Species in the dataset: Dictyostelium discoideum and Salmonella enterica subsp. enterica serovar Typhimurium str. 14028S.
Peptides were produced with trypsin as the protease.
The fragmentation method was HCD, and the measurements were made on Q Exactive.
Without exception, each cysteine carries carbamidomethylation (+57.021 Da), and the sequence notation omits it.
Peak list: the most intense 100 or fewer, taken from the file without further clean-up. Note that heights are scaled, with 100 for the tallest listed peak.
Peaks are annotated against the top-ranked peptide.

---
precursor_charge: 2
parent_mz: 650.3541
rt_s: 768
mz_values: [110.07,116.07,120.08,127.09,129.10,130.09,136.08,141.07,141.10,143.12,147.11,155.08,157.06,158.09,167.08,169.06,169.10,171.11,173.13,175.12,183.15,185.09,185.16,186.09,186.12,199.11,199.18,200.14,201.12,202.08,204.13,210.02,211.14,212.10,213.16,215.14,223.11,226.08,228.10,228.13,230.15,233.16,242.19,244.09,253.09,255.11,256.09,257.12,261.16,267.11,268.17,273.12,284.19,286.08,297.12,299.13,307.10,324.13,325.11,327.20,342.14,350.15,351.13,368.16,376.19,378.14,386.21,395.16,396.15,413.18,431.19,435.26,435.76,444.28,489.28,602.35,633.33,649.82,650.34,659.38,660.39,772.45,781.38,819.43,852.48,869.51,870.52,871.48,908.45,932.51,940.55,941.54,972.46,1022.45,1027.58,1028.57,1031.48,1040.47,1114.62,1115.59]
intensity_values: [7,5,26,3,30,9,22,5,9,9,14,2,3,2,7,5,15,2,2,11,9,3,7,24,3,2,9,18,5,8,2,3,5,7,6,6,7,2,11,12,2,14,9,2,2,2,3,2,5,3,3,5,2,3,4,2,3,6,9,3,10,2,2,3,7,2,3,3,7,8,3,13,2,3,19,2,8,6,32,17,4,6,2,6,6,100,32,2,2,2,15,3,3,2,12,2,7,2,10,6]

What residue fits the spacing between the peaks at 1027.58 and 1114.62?
The two peaks differ by 87.04; this matches serine (S), residue mass 87.03.

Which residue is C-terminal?
Arginine, symbol R.

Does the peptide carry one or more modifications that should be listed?
Negative.

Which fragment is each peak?
m/z 175.12: y1
m/z 376.19: y3
m/z 489.28: y4
m/z 659.38: y6
m/z 869.51: y8
m/z 435.26: y8^2
m/z 940.55: y9
m/z 1027.58: y10
m/z 1114.62: y11
m/z 186.09: b2
m/z 273.12: b3
m/z 431.19: b5
m/z 852.48: y8-NH3
m/z 169.06: b2-NH3
m/z 255.11: b3-H2O
m/z 256.09: b3-NH3
m/z 342.14: b4-H2O
m/z 413.18: b5-H2O
m/z 158.09: a2
m/z 268.17: int PLG
m/z 284.19: int LGI
m/z 435.76: y8^2 M+1
m/z 660.39: y6 M+1
m/z 870.52: y8 M+1

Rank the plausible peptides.
ANSSAPLGILSNR 99%

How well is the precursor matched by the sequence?
That is an error of -0.5 ppm, since the calculated m/z is 650.3544.

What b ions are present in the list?
b2, b3 and b5.